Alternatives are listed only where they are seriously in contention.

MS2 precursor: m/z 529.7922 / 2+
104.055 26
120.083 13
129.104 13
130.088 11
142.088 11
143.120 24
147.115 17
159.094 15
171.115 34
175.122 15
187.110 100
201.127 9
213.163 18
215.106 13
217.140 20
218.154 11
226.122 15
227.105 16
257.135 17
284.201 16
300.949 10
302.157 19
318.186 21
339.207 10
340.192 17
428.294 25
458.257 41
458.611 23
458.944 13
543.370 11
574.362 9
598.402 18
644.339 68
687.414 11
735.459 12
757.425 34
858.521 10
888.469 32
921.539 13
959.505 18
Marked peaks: 175.122 = y1 | 458.257 = y3 | 644.339 = y4 | 757.425 = y5 | 888.469 = y6 | 959.505 = y7 | 171.115 = b2 | 302.157 = b3 | 143.120 = a2 | 104.055 = immonium M | 159.094 = immonium W
Proposed peptide: VAMIWPWR
Estimated confidence: confident
PTMs: none; Calculated mass: 1057.5531 Da; Explained intensity: 39%; Bonds covered: 6 of 7; Observed mass: 1057.570 Da; Order taken from the database: P6-W7

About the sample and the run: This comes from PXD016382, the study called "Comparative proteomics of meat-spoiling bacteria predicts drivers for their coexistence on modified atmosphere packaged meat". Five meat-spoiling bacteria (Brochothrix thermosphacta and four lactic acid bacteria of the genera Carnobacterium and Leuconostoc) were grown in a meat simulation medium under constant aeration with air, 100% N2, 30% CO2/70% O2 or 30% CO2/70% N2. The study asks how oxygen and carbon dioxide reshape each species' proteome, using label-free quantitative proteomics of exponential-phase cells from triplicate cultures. Recorded for this sample: material: bacterial cells; medium: meat simulation medium; time: exponential growth phase. Proteolytic enzyme: trypsin. Recorded with HCD fragmentation (instrument: Q Exactive HF-X).